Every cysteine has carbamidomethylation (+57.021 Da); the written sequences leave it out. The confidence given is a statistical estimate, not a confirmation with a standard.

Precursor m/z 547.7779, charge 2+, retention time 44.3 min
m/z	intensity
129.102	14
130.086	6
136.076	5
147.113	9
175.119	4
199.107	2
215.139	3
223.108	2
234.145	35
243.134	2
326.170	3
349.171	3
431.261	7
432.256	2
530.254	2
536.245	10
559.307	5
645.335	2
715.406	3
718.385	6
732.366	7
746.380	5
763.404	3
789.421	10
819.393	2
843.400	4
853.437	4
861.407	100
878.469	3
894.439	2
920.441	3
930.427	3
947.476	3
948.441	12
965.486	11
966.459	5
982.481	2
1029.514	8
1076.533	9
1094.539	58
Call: [+42.0106]-SSYRPLDSK
Confidence: 0.99
Alternatives: nothing close
Modifications: acetylation on the N-terminus; Calculated monoisotopic mass: 1093.5404 Da; Protein match: c-Myc-binding protein (g.16674, A0A1B6GYV9); Observed mass: 1093.541 Da
Peak identities: {"129.102": "y1-H2O", "130.086": "y1-NH3", "136.076": "Imm-Y", "147.113": "y1", "234.145": "y2", "326.170": "int. PLD", "349.171": "y3", "536.245": "b4", "559.307": "y5", "715.406": "y6", "718.385": "a6", "746.380": "b6", "843.400": "b7-H2O", "861.407": "b7", "878.469": "y7", "920.441": "a8", "930.427": "b8-H2O", "948.441": "b8", "1094.539": "parent"}

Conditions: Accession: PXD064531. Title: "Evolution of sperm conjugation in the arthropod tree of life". Recorded for this sample: organism: Cuerna striata; material: spermatostyles (pooled from several males); extract: SDS-PAGE gel slice, in-gel tryptic digest; fraction: gel slice 2. Proteolysis was carried out with trypsin. Run on Orbitrap Fusion Lumos.